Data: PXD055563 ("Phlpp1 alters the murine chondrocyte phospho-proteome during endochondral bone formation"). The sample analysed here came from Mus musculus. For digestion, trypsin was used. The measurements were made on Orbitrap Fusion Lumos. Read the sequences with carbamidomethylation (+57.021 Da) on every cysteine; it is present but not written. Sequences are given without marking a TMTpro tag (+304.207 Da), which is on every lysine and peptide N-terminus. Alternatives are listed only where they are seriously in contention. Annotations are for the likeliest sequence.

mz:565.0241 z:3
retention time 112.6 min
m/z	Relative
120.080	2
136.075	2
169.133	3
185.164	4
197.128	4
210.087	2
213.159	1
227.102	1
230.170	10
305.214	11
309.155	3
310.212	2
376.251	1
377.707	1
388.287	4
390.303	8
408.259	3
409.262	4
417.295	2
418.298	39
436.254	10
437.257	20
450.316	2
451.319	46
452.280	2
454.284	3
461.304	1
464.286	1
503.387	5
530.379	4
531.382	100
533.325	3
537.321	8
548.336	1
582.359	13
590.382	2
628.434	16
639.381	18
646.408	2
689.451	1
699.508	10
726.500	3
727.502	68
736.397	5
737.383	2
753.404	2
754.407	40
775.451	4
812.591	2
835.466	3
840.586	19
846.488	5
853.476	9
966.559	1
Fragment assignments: 451.32 -> y1, 582.36 -> y2, 639.38 -> y3, 754.41 -> y4, 377.71 -> y4++, 853.48 -> y5, 966.56 -> y6, 418.30 -> b1, 531.38 -> b2, 628.43 -> b3, 727.50 -> b4, 840.59 -> b5, 736.40 -> y4-H2O, 737.38 -> y4-NH3, 390.30 -> a1, 503.39 -> a2, 699.51 -> a4, 812.59 -> a5, 169.13 -> internal-PV-CO, 185.16 -> internal-VL-CO, 197.13 -> internal-PV, 213.16 -> internal-VL, 310.21 -> internal-IPV, 305.21 -> cleaved tag
Putative peptide: LIPVLVN[+0.9840]GMK [high, 99%]
Modified residues: deamidation on N7 | Molecular formula: C66[13C]14H139N13[15N]4O19S | Error: -0.0 ppm | Explained intensity: 79% | Bond coverage: 9 of 9 | Protein: Transportin-1 (Tnpo1, Q8BFY9) | Position in protein: 308-317 | Precursor neutral mass: 1692.050 Da | Stretches of unproven order: none